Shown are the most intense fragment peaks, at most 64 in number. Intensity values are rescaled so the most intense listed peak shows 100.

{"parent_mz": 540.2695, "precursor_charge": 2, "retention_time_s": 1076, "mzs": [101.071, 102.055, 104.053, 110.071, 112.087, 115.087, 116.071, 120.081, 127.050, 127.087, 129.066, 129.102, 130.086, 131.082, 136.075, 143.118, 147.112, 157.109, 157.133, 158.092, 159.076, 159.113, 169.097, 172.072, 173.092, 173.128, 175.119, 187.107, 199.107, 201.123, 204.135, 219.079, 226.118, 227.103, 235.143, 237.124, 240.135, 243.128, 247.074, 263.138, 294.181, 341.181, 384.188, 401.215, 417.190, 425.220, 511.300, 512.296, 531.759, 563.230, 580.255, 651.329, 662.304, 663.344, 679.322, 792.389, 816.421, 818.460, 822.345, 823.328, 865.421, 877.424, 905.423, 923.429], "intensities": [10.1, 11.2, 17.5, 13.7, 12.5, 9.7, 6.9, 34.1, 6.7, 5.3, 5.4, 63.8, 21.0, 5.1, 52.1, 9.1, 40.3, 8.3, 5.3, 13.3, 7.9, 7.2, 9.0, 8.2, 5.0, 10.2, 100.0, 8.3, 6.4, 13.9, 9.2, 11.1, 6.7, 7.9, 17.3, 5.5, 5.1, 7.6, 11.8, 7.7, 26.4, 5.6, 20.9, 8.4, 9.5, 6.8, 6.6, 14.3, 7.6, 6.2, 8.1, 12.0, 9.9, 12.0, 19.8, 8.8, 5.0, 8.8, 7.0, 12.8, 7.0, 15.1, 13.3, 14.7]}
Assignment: unknown

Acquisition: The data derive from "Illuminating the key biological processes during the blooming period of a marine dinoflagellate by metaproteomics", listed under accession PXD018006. The sample comes from Prorocentrum donghaiense. Conditions of this sample: material: cells (field phytoplankton); setting: coastal sea, dinoflagellate bloom area; extract: tryptic peptides, high-pH reversed-phase fraction. Enzyme: trypsin. Peptides were fragmented with HCD and the spectra were recorded on Q Exactive HF.